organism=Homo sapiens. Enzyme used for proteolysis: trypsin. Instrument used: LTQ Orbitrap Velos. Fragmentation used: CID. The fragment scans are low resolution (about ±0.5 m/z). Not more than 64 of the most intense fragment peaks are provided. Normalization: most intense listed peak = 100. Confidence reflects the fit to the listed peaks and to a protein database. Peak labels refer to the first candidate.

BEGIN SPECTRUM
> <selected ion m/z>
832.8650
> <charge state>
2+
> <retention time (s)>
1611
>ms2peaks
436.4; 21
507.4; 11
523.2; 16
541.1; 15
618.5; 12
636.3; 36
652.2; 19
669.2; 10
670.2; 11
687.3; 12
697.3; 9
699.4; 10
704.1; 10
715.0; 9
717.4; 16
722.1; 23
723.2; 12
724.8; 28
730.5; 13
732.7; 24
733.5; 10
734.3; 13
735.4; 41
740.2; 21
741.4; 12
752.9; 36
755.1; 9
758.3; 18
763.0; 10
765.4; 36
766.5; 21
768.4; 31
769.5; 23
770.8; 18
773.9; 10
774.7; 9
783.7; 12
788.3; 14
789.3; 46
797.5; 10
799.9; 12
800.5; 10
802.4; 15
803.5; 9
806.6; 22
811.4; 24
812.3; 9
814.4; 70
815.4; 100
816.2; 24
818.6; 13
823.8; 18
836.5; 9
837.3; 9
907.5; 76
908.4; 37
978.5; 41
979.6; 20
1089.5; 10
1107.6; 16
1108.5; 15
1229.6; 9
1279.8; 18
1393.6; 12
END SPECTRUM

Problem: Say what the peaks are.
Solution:
- 436.4: y4
- 507.4: y5 +A
- 636.3: y6 +E
- 765.4: y7 +E
- 836.5: y8 +A
- 907.5: y9 +A
- 978.5: y10 +A
- 1107.6: y11 +E
- 1393.6: y14 +NGD
- 768.4: y16²⁺ +AA
- 687.3: b7
- 758.3: b8 +A
- 1229.6: b13
- 1089.5: y11-H2O
- 669.2: b7-H2O
- 670.2: b7-NH3
- 740.2: b8-H2O
- 823.8: parent-H2O²⁺
- 741.4: b8-H2O 13C
- 766.5: y7 13C
- 908.4: y9 13C
- 979.6: y10 13C

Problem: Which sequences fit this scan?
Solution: {"EAANGDEAAAEEASTTK": "very strong"}

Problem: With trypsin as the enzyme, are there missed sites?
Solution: None were missed.

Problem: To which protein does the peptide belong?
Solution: Transcriptional repressor CTCFL (CTCFL, Q8NI51), residues 608 to 624.

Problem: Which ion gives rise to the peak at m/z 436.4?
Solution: It is y4 at m/z 436.4: the last 4 residues (STTK), charge 1+.